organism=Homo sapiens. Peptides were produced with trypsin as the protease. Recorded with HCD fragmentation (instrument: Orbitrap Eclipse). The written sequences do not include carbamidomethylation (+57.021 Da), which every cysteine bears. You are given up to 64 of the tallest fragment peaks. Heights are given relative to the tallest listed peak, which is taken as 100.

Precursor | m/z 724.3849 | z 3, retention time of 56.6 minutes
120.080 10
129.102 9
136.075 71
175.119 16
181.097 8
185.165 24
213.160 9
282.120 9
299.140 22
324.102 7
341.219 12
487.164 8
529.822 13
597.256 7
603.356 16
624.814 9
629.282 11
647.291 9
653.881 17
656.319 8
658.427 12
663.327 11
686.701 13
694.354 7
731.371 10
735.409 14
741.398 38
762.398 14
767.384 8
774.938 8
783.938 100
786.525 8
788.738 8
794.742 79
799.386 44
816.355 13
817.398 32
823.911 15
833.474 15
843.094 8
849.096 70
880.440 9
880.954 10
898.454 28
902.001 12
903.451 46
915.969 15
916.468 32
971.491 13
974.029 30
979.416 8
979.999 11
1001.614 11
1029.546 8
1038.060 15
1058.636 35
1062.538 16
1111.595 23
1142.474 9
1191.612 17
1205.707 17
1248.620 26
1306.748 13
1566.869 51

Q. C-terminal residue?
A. Arginine, symbol R.

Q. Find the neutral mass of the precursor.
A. 2170.133 Da, found by subtracting 1.00728 from the m/z and multiplying the difference by 3.

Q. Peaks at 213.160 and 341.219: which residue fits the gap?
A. The gap is 128.059, which matches glutamine (Q), residue mass 128.059.

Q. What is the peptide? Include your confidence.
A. IVQALNANVWSNVVMKNDR (0.99)

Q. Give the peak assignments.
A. y1 = 175.119 | a2 = 185.165 | b2 = 213.160 | b3 = 341.219 | y10++ = 624.814 | y5 = 663.327 | y12++ = 731.371 | y6 = 762.398 | y14++ = 823.911 | y16++ = 915.969 | y16++ iso1 = 916.468 | y17-NH3++ = 971.491 | y17++ = 979.999 | y18++ = 1029.546 | y9 = 1062.538 | y10 = 1248.620

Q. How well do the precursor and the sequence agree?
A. +0.5 ppm, based on a calculated m/z of 724.3845.

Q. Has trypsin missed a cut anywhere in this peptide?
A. Total missed: 1 (after K16).